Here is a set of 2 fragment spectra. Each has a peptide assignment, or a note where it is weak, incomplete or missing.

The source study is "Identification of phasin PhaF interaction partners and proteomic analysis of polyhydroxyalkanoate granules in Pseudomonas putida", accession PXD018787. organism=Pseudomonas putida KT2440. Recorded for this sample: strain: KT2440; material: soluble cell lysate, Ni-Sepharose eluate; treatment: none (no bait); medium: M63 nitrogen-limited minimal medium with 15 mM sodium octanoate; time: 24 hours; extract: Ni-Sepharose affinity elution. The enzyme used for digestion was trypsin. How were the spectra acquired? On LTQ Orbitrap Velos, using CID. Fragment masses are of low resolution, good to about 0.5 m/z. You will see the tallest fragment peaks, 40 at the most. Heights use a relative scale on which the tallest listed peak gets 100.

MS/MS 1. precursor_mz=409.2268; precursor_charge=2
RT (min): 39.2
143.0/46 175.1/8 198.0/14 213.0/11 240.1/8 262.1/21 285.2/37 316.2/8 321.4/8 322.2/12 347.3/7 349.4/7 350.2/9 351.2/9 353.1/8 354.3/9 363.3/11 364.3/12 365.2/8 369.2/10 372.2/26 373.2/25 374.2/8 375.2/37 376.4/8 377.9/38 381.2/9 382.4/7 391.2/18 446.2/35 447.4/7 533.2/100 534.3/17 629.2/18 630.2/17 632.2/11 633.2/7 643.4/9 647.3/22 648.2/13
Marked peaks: y(1)+ +R = 175.1, y(2)+ +S = 262.1, y(3)+ +I = 375.2, y(4)+ +A = 446.2, y(5)+ +S = 533.2, y(6)+ +N = 647.3, b(2)+ +(+57.02)-LN = 285.2, b(3)+ +S = 372.2, b(6)+ +AIS = 643.4, a(1)+ = 143.0, y(3)+ iso1 = 376.4, y(4)+ iso1 = 447.4, y(5)+ iso1 = 534.3
Putative peptide: (+57.02)-LNSAISR [more likely than not]

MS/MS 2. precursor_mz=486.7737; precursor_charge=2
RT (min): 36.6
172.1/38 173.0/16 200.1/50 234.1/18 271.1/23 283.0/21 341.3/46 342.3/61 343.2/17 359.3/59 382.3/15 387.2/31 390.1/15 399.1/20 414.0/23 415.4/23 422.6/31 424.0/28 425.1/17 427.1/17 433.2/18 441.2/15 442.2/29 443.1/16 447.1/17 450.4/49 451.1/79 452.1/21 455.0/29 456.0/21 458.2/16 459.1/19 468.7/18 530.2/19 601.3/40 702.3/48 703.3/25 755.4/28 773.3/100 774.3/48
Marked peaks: y(2)+ +SK = 234.1, y(6)+ = 601.3, y(7)+ +T = 702.3, y(8)+ +A = 773.3, y(8)++ = 387.2, y(9)++ +A = 422.6, b(2)+ +(+57.02)-AA = 200.1, b(3)+ +A = 271.1, a(2)+ = 172.1, y(7)+ iso1 = 703.3, y(8)+ iso1 = 774.3
Putative peptide: (+57.02)-AAATKPAASK [about even]